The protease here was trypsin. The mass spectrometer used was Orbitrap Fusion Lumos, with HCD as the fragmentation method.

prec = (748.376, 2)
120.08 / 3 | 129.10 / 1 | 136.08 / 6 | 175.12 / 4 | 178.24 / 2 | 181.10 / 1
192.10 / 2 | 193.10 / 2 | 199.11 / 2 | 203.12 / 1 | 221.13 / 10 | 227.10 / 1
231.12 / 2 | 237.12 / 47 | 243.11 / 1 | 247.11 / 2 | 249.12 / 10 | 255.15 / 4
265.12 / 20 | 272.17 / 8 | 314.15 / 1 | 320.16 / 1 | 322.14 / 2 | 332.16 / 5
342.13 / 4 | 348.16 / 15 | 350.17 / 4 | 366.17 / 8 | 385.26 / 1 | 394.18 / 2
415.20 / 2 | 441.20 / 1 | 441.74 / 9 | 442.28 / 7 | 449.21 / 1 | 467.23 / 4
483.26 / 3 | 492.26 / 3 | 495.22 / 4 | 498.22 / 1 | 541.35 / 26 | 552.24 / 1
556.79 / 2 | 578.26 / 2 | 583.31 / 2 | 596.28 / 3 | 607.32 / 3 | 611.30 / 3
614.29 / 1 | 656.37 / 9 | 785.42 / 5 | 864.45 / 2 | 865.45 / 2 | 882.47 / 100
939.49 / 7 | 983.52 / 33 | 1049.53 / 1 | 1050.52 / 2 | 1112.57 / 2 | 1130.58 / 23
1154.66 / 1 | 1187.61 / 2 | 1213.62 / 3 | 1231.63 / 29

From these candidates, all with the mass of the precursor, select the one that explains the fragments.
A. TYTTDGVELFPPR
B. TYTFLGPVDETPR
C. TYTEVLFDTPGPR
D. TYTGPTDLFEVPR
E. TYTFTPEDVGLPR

TYTFTPEDVGLPR, candidate E. Number of matched b and y ions: 6 for A, 8 for B, 6 for C, 6 for D and 16 for E.

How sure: firm, 99%
Matched peaks: 175.12 [y1]; 272.17 [y2]; 385.26 [y3]; 442.28 [y4]; 541.35 [y5]; 656.37 [y6]; 785.42 [y7]; 882.47 [y8]; 441.74 [y8 2+]; 983.52 [y9]; 492.26 [y9 2+]; 1130.58 [y10]; 1231.63 [y11]; 265.12 [b2]; 366.17 [b3]; 614.29 [b5]; 255.15 [y2-NH3]; 864.45 [y8-H2O]; 865.45 [y8-NH3]; 483.26 [y9-H2O 2+]; 1112.57 [y10-H2O]; 556.79 [y10-H2O 2+]; 1213.62 [y11-H2O]; 607.32 [y11-H2O 2+]; 247.11 [b2-H2O]; 348.16 [b3-H2O]; 495.22 [b4-H2O]; 596.28 [b5-H2O]; 237.12 [a2]; 181.10 [int. TP-H2O]; 199.11 [int. TP]; 221.13 [int. TF-CO]; 227.10 [int. PE]; 249.12 [int. TF]; 332.16 [int. TFT-H2O]; 342.13 [int. PED]; 350.17 [int. TFT]; 441.20 [int. PEDV]; 498.22 [int. PEDVG]; 611.30 [int. PEDVGL]; 120.08 [F immonium]; 136.08 [Y immonium]